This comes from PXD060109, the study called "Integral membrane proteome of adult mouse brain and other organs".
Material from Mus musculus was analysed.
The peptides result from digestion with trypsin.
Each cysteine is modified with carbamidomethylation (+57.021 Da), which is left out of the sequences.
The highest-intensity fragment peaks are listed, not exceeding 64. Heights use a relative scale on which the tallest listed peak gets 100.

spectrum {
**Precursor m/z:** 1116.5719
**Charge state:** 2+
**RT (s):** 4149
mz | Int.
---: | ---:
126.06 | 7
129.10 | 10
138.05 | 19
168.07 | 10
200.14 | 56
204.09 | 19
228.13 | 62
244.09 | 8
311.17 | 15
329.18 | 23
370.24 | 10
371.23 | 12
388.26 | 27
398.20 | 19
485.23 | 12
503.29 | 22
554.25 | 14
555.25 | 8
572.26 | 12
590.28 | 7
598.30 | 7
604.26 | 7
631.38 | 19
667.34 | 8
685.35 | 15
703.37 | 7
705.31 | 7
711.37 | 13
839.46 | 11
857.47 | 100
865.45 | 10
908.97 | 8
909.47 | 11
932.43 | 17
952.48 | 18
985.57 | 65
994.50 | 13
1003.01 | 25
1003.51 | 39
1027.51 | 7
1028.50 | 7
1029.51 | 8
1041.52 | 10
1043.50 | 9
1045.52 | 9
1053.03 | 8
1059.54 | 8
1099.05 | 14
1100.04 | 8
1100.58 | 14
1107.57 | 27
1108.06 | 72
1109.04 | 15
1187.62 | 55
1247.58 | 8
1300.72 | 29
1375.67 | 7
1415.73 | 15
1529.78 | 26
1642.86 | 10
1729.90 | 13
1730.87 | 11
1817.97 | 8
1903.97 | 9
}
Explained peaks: y3 +QLK = 388.26, y4 +D = 503.29, y5 +K = 631.38, y7 +PE = 857.47, y8 +K = 985.57, y9 +D = 1100.58, y10 +S = 1187.62, y11 +I = 1300.72, y12 +D = 1415.73, y13 +N = 1529.78, y14 +L = 1642.86, y15 +S = 1729.90, y15++ = 865.45, y16++ +S = 908.97, y17 +S = 1903.97, y17++ = 952.48, y18++ +T = 1003.01, y19++ +L = 1059.54, b2 +NL = 228.13, b3 +T = 329.18, b6 +SSS = 590.28, b7 +L = 703.37, b9 +ND = 932.43, b10 +I = 1045.52, b12 +SD = 1247.58, b13 +K = 1375.67, b19++ = 1043.50, y1-H2O = 129.10, y3-H2O = 370.24, y3-NH3 = 371.23, y7-H2O = 839.46, y18-NH3++ = 994.50, b3-H2O = 311.17, b4-H2O = 398.20, b5-H2O = 485.23, b6-H2O = 572.26, b7-H2O = 685.35, b10-H2O = 1027.51, b10-NH3 = 1028.50, a2 = 200.14, parent-H2O++ = 1107.57, parent-NH3++ = 1108.06, int DQ = 244.09, int PEKDQL = 711.37, y16++ isotope = 909.47, y18++ isotope = 1003.51
Rank 1: NLTSSSLNDISDKPEKDQLK
Assignment confidence: high, 99%
Mods: none | Formula: C93H158N26O37 | Theoretical neutral mass: 2231.1281 Da | Bonds covered: 17 of 19 | Organism: Mus musculus | Neutral mass: 2231.129 Da | Order not shown by the fragments: P14-E15, Q18-L19